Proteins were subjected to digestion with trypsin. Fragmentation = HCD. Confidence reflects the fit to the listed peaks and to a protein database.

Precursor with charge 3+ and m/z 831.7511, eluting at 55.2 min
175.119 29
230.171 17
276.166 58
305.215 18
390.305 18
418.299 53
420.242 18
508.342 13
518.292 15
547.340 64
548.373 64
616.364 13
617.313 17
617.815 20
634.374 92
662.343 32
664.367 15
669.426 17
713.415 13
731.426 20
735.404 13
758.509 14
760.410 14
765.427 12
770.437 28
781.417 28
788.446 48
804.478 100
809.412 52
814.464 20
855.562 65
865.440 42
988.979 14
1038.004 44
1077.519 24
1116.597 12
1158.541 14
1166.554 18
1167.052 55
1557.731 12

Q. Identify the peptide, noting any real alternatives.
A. [TMTpro]-DMLAANPQDRPDAFELETR (secure, 99%)

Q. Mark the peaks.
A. y1 175.119 | y2 276.166 | tag ion 305.215 | b1 420.242 | y4 518.292 | y10(2+) 617.313 | y10(2+) 13C 617.815 | b3 664.367 | b4 735.404 | y7 865.440 | y9 1077.519
Further peaks fit a co-eluting peptide: [TMTpro]-ENNFPPLPK[TMTpro] [z=2] - y2 548.373 | b3 662.343 | y4 758.509 | b4 809.412 | y5 855.562 | b7 1116.597